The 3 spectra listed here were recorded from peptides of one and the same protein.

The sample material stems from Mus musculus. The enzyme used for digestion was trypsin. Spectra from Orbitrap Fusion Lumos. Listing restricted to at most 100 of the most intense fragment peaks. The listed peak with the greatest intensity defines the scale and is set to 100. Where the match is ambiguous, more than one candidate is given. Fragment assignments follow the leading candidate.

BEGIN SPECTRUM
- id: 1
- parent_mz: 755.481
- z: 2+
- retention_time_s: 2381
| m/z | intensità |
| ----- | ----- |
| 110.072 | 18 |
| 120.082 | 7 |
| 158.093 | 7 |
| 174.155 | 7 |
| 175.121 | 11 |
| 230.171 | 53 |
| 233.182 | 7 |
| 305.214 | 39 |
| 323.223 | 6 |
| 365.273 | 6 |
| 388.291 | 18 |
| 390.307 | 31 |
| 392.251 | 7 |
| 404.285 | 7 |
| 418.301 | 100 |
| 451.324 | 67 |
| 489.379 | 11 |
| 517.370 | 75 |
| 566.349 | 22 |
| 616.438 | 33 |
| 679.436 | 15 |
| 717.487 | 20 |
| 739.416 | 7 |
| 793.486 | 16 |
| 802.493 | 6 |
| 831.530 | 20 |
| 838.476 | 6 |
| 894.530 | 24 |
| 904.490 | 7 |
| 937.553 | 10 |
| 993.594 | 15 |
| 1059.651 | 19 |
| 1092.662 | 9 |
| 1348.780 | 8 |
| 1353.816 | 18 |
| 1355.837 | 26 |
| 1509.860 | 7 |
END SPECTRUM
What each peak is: 451.324 (y1 +K[TMTpro]), 566.349 (y2 +D), 679.436 (y3 +L), 793.486 (y4 +N), 894.530 (y5 +T), 993.594 (y6 +V), 1092.662 (y7 +V), 418.301 (b1 +[TMTpro]-L), 517.370 (b2 +V), 616.438 (b3 +V), 717.487 (b4 +T), 831.530 (b5 +N), 1059.651 (b7 +LD), 390.307 (a1), 489.379 (a2), 305.214 (tag ion)
Suggested sequence: [TMTpro]-LVVTNLDK[TMTpro]
How sure: 99%

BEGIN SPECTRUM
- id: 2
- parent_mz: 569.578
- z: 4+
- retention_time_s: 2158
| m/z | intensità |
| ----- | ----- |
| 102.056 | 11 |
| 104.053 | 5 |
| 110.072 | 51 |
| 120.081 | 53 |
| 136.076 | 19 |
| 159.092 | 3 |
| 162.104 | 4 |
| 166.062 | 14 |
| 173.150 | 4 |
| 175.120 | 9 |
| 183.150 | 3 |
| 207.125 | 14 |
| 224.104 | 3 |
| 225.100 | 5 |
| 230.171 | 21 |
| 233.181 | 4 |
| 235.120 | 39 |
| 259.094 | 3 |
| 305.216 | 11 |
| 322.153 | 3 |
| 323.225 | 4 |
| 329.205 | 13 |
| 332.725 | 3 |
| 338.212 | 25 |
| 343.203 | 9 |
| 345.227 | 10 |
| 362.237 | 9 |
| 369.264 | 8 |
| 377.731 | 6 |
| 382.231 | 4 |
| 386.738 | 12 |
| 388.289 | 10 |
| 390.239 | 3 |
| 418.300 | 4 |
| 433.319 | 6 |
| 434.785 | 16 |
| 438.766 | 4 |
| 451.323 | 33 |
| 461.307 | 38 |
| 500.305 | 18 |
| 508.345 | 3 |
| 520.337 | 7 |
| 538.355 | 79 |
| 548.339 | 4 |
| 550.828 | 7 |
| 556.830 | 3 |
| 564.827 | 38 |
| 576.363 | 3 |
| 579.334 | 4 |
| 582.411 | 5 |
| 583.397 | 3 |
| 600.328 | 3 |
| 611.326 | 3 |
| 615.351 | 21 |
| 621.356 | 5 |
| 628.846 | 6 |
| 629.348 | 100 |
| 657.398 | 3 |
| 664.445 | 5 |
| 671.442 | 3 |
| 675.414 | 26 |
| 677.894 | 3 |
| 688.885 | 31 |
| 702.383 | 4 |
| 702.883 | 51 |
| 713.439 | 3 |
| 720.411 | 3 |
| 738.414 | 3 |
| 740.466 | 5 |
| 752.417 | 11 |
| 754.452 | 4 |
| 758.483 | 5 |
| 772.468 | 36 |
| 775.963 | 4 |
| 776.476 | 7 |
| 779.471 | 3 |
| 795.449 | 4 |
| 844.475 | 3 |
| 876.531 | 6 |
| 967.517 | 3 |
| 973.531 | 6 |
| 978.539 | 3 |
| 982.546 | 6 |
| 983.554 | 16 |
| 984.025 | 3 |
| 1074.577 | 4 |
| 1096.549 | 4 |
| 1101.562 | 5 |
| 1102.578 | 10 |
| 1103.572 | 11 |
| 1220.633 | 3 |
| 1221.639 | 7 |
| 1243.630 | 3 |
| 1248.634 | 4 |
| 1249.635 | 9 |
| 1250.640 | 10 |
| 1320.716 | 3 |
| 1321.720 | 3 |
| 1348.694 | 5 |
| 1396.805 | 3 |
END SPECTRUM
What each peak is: 451.323 (y1 +K[TMTpro]), 538.355 (y2 +S), 675.414 (y3 +H), 338.212 (y3++), 772.468 (y4 +P), 386.738 (y4++), 369.264 (b1++ +[TMTpro]-K[TMTpro]), 434.785 (b2++ +M), 500.305 (b3++ +M), 564.827 (b4++ +E), 629.348 (b5++ +E), 702.883 (b6++ +F), 752.417 (b7++ +V), 657.398 (y3-H2O), 329.205 (y3-H2O++), 754.452 (y4-H2O), 377.731 (y4-H2O++), 207.125 (internal-PH-CO), 225.100 (internal-HS), 235.120 (internal-PH), 259.094 (internal-EE), 322.153 (internal-PHS), 102.056 (imm(E)), 104.053 (imm(M)), 110.072 (imm(H)), 120.081 (imm(F)), 305.216 (tag ion)
Suggested sequence: [TMTpro]-K[TMTpro]MMEEFVPHSK[TMTpro]
How sure: 99%

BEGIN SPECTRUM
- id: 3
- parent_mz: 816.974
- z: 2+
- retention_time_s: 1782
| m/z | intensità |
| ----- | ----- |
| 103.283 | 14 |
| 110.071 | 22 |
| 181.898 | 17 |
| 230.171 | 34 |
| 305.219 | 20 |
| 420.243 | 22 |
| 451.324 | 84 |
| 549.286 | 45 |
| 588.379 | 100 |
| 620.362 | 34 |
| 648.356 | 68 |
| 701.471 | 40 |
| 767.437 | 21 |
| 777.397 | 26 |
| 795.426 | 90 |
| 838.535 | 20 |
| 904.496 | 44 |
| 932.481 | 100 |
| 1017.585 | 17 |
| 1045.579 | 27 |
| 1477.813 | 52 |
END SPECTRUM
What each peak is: 451.324 (y1 +K[TMTpro]), 588.379 (y2 +H), 701.471 (y3 +I), 838.535 (y4 +H), 420.243 (b1 +[TMTpro]-D), 549.286 (b2 +E), 648.356 (b3 +V), 795.426 (b4 +F), 932.481 (b5 +H), 1045.579 (b6 +I), 777.397 (b4-H2O), 620.362 (a3), 904.496 (a5), 110.071 (imm(H)), 305.219 (tag ion)
Suggested sequence: [TMTpro]-DEVFHIHK[TMTpro]
How sure: 99%

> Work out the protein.
Nck-associated protein 1 (Nckap1, P28660).

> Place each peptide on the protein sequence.
KMMEEFVPHSK (191-201), DEVFHIHK (298-305), LVVTNLDK (670-677).

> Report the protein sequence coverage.
27 of 1128 residues (2%).